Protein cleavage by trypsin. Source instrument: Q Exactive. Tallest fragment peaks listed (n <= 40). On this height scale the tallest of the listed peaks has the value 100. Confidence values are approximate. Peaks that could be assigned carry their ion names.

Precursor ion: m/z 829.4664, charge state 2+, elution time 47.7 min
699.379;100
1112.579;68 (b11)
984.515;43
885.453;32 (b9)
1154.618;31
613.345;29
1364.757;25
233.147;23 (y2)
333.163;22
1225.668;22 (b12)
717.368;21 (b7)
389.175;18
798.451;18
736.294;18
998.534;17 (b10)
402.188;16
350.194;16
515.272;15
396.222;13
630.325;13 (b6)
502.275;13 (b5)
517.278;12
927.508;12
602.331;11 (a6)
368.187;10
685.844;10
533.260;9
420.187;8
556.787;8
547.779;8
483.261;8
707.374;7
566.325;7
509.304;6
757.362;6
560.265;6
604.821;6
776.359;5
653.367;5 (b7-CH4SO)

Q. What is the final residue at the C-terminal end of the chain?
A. It is leucine or isoleucine (L/I).

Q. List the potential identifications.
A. M(+15.99)LGALQSPAINLVTTL
Match confidence: confident

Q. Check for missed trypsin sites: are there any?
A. Missed sites: 0.

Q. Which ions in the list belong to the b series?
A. b5, b6, b7, b9, b10, b11 and b12.